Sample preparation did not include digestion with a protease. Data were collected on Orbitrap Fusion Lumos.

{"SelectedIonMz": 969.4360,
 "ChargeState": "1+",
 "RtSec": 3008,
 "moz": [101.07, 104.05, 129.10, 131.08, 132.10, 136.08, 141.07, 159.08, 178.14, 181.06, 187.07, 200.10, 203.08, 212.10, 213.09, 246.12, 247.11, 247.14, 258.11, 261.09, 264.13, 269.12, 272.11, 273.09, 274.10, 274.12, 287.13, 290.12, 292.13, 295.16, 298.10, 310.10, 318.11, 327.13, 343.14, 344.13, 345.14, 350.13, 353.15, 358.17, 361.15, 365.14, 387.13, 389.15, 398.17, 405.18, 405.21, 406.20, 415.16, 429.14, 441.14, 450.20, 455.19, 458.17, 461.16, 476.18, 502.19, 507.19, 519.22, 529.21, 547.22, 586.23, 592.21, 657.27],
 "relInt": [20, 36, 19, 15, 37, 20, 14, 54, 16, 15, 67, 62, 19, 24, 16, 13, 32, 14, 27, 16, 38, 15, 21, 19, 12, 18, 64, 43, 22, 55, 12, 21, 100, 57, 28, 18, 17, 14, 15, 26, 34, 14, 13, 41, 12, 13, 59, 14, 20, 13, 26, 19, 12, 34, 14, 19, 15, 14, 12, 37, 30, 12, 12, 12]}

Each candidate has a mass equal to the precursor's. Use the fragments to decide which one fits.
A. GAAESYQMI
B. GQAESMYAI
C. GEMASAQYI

Candidate C. Count of matched b and y ions: 2 for A, 1 for B and 7 for C.

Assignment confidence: 99%
Identified fragments:
  101.07 Imm-Q
  104.05 Imm-M
  132.10 y1
  136.08 Imm-Y
  159.08 a2
  187.07 b2
  269.12 internal-SAQ-H2O
  287.13 internal-SAQ
  290.12 a3
  295.16 y2
  318.11 b3
  358.17 internal-ASAQ
  361.15 a4
  389.15 b4
  405.21 y3-H2O
  450.20 internal-SAQY
  458.17 b5-H2O
  476.18 b5
  519.22 a6
  529.21 b6-H2O
  547.22 b6
  657.27 b7-H2O